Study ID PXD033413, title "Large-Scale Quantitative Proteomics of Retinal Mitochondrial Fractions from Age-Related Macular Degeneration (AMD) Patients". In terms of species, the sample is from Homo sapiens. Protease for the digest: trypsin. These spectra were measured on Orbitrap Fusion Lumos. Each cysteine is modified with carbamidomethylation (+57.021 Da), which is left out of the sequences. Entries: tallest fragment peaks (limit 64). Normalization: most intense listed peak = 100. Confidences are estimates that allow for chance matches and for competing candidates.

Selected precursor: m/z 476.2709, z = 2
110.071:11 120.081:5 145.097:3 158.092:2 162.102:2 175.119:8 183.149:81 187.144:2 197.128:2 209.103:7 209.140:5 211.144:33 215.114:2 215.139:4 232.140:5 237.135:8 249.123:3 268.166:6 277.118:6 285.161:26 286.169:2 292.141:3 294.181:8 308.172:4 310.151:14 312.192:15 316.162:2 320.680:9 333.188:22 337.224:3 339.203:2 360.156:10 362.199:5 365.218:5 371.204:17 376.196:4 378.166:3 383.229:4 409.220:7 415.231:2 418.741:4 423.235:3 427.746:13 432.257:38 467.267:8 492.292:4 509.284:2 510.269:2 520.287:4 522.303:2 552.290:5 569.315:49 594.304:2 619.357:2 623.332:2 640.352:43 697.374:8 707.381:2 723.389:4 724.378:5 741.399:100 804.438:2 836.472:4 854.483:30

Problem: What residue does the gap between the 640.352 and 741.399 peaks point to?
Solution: With a residue mass of 101.048, threonine (T) matches the gap of 101.047.

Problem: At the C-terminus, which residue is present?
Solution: Arginine (R).

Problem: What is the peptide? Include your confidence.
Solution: PLTAHVTGR
Assignment confidence: 0.99
Lower-ranked matches: nothing close

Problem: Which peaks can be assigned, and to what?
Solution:
y(1) 175.119
y(2) 232.140
y(3) 333.188
y(4) 432.257
y(5) 569.315
y(5)++ 285.161
y(6) 640.352
y(6)++ 320.680
y(7) 741.399
y(7)++ 371.204
y(8) 854.483
y(8)++ 427.746
b(2) 211.144
b(3) 312.192
b(4) 383.229
b(5) 520.287
b(6) 619.357
y(1)-NH3 158.092
y(2)-NH3 215.114
y(3)-NH3 316.162
y(4)-NH3 415.231
y(5)-NH3 552.290
y(6)-NH3 623.332
y(7)-H2O 723.389
y(7)-NH3 724.378
y(7)-H2O++ 362.199
y(8)-H2O 836.472
y(8)-H2O++ 418.741
b(3)-H2O 294.181
b(4)-H2O 365.218
a(2) 183.149
a(5) 492.292
parent-H2O++ 467.267
int(LT-CO) 187.144
int(LT-H2O) 197.128
int(AH) 209.103
int(HV-CO) 209.140
int(LT) 215.139
int(HV) 237.135
int(TAH-H2O) 292.141
int(AHV) 308.172
int(TAH) 310.151
int(TAHV) 409.220
int(LTAH) 423.235
imm H 110.071

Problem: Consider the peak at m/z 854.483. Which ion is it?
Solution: The annotation at m/z 854.483 is y(8), which stands for the last 8 residues (LTAHVTGR), charge 1+.

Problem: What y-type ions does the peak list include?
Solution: y1, y2, y3, y4, y5, y6, y7 and y8.

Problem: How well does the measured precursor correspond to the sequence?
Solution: Theoretical m/z 476.2722; mass error -2.6 ppm.

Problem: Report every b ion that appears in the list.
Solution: b2, b3, b4, b5 and b6.